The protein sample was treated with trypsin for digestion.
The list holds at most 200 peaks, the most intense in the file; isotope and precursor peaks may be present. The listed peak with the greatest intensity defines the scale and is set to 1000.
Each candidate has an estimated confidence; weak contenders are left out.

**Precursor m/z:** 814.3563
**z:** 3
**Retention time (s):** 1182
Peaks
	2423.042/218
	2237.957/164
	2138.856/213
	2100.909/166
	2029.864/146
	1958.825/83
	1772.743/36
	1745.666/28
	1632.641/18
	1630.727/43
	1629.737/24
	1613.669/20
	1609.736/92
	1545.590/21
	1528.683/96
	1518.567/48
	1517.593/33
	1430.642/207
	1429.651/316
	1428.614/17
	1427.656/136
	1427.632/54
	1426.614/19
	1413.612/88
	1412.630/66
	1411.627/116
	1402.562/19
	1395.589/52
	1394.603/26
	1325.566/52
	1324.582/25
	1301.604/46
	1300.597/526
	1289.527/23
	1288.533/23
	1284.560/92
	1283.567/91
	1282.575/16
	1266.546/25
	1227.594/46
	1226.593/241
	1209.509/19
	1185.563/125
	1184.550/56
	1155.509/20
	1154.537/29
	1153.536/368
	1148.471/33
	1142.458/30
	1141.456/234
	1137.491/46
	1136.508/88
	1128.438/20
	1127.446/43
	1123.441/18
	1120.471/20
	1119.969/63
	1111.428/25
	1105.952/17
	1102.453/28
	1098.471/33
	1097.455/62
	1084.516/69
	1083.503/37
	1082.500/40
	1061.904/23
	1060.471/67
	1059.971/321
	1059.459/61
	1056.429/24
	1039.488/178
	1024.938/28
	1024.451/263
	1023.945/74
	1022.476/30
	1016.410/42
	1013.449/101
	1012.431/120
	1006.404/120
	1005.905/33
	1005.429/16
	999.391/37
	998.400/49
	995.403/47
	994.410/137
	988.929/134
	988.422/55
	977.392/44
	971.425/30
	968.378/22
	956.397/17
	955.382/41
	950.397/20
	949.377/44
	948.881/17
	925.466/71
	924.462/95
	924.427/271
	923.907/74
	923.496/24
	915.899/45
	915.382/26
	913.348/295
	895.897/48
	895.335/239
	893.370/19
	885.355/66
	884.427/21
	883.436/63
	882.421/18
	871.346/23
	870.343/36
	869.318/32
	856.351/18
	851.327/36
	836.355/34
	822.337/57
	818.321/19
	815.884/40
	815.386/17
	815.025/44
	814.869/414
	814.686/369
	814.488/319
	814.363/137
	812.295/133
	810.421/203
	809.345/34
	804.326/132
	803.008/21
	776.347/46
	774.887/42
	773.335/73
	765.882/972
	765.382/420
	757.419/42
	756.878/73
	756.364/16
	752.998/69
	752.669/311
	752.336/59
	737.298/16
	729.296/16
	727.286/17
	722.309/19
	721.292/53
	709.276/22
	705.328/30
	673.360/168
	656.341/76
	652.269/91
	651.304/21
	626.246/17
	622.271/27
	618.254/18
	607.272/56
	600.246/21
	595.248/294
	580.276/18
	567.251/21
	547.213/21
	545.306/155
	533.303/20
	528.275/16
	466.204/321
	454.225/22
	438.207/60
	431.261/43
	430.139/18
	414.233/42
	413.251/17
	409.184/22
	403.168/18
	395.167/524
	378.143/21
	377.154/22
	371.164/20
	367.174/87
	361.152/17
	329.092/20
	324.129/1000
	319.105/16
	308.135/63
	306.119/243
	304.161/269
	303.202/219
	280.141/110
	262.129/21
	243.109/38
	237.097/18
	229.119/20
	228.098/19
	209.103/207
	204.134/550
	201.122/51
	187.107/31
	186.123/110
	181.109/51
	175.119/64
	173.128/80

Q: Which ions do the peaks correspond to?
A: 204.134: y2 +GK, 303.202: y3 +V, 431.261: y4 +Q, 545.306: y5 +N, 673.360: y6 +Q, 810.421: y7 +H, 924.462: y8 +N, 1039.488: y9 +D, 1153.536: y10 +N, 1300.597: y11 +F, 1429.651: y12 +E, 1629.737: y14 +TV, 923.907: y16++ +GC[Carbamidomethyl], 988.422: y17++ +E, 1023.945: y18++ +A, 1059.459: y19++ +A, 752.336: y20+++ +H, 324.129: b3 +DAH, 395.167: b4 +A, 466.204: b5 +A, 595.248: b6 +E, 652.269: b7 +G, 812.295: b8 +C[Carbamidomethyl], 913.348: b9 +T, 1012.431: b10 +V, 1141.456: b11 +E, 1288.533: b12 +F, 1402.562: b13 +N, 1517.593: b14 +D, 948.881: b17++ +NHQ, 1005.905: b18++ +N, 2138.856: b19 +Q, 2237.957: b20 +V, 186.123: y2-H2O, 187.107: y2-NH3, 413.251: y4-H2O, 414.233: y4-NH3, 528.275: y5-NH3, 656.341: y6-NH3, 454.225: y8-NH3++, 1022.476: y9-NH3, 1136.508: y10-NH3, 1282.575: y11-H2O, 1283.567: y11-NH3, 1411.627: y12-H2O, 1772.743: y15-NH3, 915.382: y16-NH3++, 1958.825: y17-NH3, 2029.864: y18-NH3, 2100.909: y19-NH3, 306.119: b3-H2O, 377.154: b4-H2O, 895.335: b9-H2O, 994.410: b10-H2O, 1123.441: b11-H2O, 367.174: a4, 438.207: a5, 567.251: a6, 885.355: a9, 173.128: internal TV-CO, 181.109: internal AH-CO, 201.122: internal TV, 209.103: internal AH, 229.119: internal VE, 243.109: internal QN, 280.141: internal AHA, 319.105: internal GC[Carbamidomethyl]T, 361.152: internal C[Carbamidomethyl]TV, 371.164: internal QNQ, 409.184: internal HAAE, 925.466: y8 13C, 1142.458: b11 13C, 1154.537: y10 13C, 1284.560: y11-NH3 13C, 1289.527: b12 13C, 1301.604: y11 13C, 1412.630: y12-H2O 13C

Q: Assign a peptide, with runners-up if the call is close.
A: DAHAAEGC[Carbamidomethyl]TVEFNDNHQNQVGK [confident]